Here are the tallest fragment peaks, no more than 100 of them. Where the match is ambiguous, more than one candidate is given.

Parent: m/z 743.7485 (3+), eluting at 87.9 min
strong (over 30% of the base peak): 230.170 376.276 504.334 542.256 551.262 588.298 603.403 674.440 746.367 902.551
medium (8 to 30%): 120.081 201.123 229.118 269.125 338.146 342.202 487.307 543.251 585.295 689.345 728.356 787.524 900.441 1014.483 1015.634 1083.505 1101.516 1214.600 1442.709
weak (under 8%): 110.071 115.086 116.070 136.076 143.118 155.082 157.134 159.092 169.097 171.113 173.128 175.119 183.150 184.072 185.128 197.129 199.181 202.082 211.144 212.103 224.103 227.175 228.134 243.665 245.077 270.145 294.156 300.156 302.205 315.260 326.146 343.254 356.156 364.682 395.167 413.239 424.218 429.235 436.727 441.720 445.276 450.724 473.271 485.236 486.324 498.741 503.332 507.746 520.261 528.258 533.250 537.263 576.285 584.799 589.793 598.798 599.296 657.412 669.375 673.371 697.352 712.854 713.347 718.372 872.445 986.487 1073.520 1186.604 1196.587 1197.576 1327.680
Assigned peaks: y1 = 376.276; y2 = 504.334; y3 = 603.403; y3^2 = 302.205; y4 = 674.440; y5 = 787.524; y6 = 902.551; y7 = 1015.634; b2 = 473.271; b3 = 588.298; b4 = 689.345; b5 = 746.367; b7 = 900.441; b8 = 1014.483; b9 = 1101.516; b10 = 1214.600; b11 = 1327.680; b12 = 1442.709; y2-H2O = 486.324; y2-NH3 = 487.307; y4-NH3 = 657.412; b5-H2O = 728.356; b9-H2O = 1083.505; b10-H2O = 1196.587; b10-NH3 = 1197.576; a2 = 445.276; a5 = 718.372; a7 = 872.445; a8 = 986.487; a9 = 1073.520; a10 = 1186.604; int AV-CO = 143.118; int GP = 155.082; int LA-CO = 157.134; int AV = 171.113; int SL-CO = 173.128; int NS-H2O = 184.072; int LA = 185.128; int LL-CO = 199.181; int SL = 201.123; int NS = 202.082; int GPG = 212.103; int LL = 227.175; int VQ = 228.134; int LD = 229.118; int PGN = 269.125; int DLA = 300.156; int GPGN = 326.146; int LLD = 342.202; int PGNS = 356.156; int LDLA = 413.239; int SLLD = 429.235; W immonium = 159.092; tag ion = 230.170
Ranking:
1. (+229.16)-GWDTGPGNSLLDLAVQK(+229.16), probability 0.99
Calculated mass: 2228.2207 Da | Mass error: +1.3 ppm | Bond coverage: 14 of 16 | Observed mass: 2228.224 Da | Residues whose order the peaks leave open: G1-W2, P6-G7

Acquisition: This one is from Synechococcus elongatus PCC 7942 = FACHB-805. Recorded for this sample: strain: PCC 7942; time: dawn; extract: soluble supernatant fraction. Digested with trypsin. Setup: Orbitrap Fusion Lumos, HCD.